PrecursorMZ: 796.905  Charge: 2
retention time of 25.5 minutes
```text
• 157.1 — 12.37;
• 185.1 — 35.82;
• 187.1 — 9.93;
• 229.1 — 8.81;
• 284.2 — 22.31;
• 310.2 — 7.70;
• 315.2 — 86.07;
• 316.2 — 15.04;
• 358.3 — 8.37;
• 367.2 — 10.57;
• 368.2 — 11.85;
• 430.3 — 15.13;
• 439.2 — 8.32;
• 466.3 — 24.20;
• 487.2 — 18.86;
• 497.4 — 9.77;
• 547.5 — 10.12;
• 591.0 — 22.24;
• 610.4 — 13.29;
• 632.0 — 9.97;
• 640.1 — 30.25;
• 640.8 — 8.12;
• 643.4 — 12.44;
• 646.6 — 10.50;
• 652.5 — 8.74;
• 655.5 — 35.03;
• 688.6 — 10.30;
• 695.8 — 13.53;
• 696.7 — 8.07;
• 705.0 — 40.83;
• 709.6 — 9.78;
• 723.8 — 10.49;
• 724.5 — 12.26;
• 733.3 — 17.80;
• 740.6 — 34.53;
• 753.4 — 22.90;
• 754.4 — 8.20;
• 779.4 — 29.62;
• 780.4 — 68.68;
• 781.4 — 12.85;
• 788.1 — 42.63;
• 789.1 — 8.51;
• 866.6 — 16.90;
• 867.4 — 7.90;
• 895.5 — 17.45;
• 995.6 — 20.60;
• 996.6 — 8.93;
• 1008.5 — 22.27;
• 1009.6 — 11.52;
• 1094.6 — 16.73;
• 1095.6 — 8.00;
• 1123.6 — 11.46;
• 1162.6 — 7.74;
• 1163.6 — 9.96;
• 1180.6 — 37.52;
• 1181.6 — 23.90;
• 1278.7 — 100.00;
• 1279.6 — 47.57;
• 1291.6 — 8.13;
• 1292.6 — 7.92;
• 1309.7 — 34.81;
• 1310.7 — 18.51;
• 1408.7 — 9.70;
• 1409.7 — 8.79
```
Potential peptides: {"LAVEGDLDHRGDPAK": "99%"}
Elemental formula: C67H109N21O24; Monoisotopic mass: 1591.7954 Da; Cleavages seen: 13 of 14; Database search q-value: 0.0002; Precursor neutral mass: 1591.795 Da; Residues the ladder does not order: P13-A14
Peak annotations:
m/z 157.1: a(2)
m/z 185.1: b(2)
m/z 284.2: b(3)
m/z 315.2: y(3)
m/z 430.3: y(4)
m/z 487.2: y(5)
m/z 591.0: y(11)++
m/z 640.1: b(12)++
m/z 643.4: y(6)
m/z 655.5: y(12)++
m/z 705.0: y(13)++
m/z 723.8: b(14)++
m/z 740.6: y(14)++
m/z 780.4: y(7)
m/z 781.4: y(7) iso1
m/z 788.1: prec-H2O++
m/z 895.5: y(8)
m/z 1008.5: y(9)
m/z 1009.6: y(9) iso1
m/z 1123.6: y(10)
m/z 1162.6: y(11)-H2O
m/z 1163.6: b(11)
m/z 1180.6: y(11)
m/z 1181.6: y(11) iso1
m/z 1278.7: b(12)
m/z 1279.6: b(12) iso1
m/z 1309.7: y(12)
m/z 1310.7: y(12) iso1
m/z 1408.7: y(13)
m/z 1409.7: y(13) iso1

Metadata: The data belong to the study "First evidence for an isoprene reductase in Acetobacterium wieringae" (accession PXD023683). Sample details: organism: enrichment culture (Acetobacterium wieringae and Comamonas sp.); material: cells; medium: H2/bicarbonate minimal medium; treatment: no isoprene; time: 10 days. The digest was prepared with trypsin. These are HCD spectra acquired on Orbitrap Fusion Lumos. Low-resolution MS/MS; allow 0.5 m/z on fragment masses.